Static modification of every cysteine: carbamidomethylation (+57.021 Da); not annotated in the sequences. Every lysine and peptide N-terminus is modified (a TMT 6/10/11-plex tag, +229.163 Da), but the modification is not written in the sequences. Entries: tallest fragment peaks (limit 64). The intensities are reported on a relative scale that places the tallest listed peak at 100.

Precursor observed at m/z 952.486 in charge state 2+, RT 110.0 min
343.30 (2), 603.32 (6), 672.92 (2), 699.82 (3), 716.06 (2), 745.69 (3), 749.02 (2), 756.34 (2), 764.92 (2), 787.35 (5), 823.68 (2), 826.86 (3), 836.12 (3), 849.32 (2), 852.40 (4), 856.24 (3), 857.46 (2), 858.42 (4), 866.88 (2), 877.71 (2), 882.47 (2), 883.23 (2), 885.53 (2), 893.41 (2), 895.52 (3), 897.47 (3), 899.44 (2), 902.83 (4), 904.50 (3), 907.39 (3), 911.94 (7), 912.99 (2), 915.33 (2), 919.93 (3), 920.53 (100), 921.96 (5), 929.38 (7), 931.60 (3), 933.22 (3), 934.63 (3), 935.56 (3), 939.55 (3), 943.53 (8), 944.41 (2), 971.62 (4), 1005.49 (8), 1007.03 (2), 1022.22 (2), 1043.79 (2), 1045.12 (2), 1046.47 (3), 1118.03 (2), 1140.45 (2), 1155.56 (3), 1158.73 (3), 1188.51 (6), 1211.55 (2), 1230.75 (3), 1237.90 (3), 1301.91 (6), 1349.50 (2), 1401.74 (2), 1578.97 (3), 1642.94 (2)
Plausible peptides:
  NM[Oxidation]EEALLAALPEDSR [99%]
Modified residues: oxidation on M2
Molecular formula: C77[13C]4H135N20[15N]O29S
Calculated monoisotopic mass: 1902.9560 Da
Matched intensity: 12%
Cleavages seen: 6 of 14
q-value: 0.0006
Peak annotations: 943.53 [parent-H2O++]; 1188.51 [b9]; 787.35 [y7]; 858.42 [y8]; 971.62 [y9]; 1046.47 [b7]; 1155.56 [y11]; 1642.94 [b13]

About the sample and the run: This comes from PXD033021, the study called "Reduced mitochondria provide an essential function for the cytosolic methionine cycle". In terms of species, the sample is from Paratrimastix pyriformis. Digestion of the proteins employed trypsin. Acquisition details: instrument Orbitrap Fusion, fragmentation CID. Fragment m/z values are accurate only to about 0.5.